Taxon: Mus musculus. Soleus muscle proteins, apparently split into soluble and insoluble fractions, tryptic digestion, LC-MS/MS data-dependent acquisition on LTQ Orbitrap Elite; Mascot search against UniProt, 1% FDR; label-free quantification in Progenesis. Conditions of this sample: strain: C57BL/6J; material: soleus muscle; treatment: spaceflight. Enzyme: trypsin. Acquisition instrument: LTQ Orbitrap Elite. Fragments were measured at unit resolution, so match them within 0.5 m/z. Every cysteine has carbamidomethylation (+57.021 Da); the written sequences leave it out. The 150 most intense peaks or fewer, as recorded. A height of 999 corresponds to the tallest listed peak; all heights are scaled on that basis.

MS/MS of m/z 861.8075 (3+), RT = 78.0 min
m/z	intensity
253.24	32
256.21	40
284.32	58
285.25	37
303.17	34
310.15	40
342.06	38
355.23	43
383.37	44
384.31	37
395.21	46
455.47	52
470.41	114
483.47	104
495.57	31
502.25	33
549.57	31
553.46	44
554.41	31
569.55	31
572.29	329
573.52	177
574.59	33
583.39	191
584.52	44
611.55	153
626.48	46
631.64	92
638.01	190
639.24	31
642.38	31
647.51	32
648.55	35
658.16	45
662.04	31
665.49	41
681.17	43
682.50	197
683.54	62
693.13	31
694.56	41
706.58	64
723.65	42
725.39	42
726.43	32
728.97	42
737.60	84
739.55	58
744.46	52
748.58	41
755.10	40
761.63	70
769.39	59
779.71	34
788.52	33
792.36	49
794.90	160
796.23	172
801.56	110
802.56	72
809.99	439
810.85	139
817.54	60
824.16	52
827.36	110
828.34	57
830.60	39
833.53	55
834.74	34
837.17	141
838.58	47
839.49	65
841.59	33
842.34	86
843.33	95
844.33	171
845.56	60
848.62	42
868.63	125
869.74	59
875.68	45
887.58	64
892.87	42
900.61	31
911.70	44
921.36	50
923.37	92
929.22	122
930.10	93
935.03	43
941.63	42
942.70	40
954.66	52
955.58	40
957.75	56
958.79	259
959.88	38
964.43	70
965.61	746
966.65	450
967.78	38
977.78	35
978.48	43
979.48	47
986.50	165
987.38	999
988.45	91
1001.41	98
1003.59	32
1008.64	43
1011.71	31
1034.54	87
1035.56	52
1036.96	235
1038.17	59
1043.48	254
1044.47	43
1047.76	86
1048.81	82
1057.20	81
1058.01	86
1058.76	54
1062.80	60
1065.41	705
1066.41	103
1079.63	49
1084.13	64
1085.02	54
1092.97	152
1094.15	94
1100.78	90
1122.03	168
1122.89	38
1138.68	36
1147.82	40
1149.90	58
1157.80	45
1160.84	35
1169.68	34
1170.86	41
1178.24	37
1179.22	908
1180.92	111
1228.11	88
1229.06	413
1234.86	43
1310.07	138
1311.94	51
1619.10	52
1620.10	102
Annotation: {"470.41": "y4", "583.39": "y5 +L", "682.50": "y6 +V", "868.63": "y7 +W", "965.61": "y8 +P", "483.47": "y8^2+", "841.59": "y14^2+", "923.37": "y15^2+ +Y", "958.79": "y16^2+ +A", "987.38": "y17^2+ +G", "1036.96": "y18^2+ +V", "1065.41": "y19^2+ +G", "1122.03": "y20^2+ +L", "1228.11": "y22^2+ +VN", "611.55": "b6", "739.55": "b8 +GA", "638.01": "b12^2+", "809.99": "b15^2+ +ESQ", "1001.41": "b18^2+ +PWV", "1058.01": "b19^2+ +L", "256.21": "y2-H2O", "355.23": "y3-H2O", "665.49": "y6-NH3", "584.52": "y5 isotope", "683.54": "y6 isotope", "869.74": "y7 isotope", "966.65": "y8 isotope"}
Proposed peptides:
#1 KVNLGVGAYRTDESQPWVLPVVR, probability 99%
Theoretical neutral mass: 2582.3969 Da
Error: +1.5 ppm
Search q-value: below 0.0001
From protein: Aspartate aminotransferase, cytoplasmic (Got1, P05201)
Location: 33-55
Protein's organism: Mus musculus
Neutral mass: 2582.401 Da
Stretches of unproven order: V2-N3, R10-D12, E13-Q15, P20-R23